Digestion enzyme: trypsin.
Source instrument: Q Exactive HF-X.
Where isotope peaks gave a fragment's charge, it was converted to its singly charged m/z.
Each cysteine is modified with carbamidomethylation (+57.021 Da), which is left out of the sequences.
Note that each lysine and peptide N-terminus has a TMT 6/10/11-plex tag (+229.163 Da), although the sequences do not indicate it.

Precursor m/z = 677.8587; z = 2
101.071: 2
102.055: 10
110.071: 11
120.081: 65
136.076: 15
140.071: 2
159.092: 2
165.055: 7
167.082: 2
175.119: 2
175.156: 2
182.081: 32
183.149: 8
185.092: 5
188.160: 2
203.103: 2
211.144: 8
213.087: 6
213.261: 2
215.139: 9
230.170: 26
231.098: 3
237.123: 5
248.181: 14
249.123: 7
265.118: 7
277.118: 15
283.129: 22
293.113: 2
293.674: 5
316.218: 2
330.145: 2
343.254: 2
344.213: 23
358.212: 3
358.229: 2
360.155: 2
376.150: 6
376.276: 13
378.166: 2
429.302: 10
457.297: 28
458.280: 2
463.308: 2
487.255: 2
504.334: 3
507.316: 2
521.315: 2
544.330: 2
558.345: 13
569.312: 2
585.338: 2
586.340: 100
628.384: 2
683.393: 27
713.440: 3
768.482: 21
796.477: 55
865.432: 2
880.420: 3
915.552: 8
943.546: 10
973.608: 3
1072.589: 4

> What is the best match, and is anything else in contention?
1. NLEPLFETY 0.99

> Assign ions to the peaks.
ion	m/z
immonium E	102.055
immonium F	120.081
immonium Y	136.076
y1	182.081
int(PL-CO)	183.149
int(ET-CO)	203.103
int(PL)	211.144
int(ET-H2O)	213.087
cleaved tag	230.170
int(ET)	231.098
int(FE-CO)	249.123
y2-H2O	265.118
int(FE)	277.118
y2	283.129
a1	316.218
b1	344.213
int(PLF)	358.212
int(FET-H2O)	360.155
int(FET)	378.166
a2	429.302
b2	457.297
int(EPLF)	487.255
a3	558.345
b3-NH3	569.312
b3	586.340
b4	683.393
a5	768.482
b5	796.477
a6	915.552
b6	943.546
b7	1072.589

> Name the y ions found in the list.
y1 and y2.

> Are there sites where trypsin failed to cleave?
None were missed.

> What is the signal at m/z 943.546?
m/z 943.546 represents b6, namely the first 6 residues (NLEPLF), charge 1+.

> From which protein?
Keratin, type II cytoskeletal 4 (KRT4, P19013), residues 183 to 191.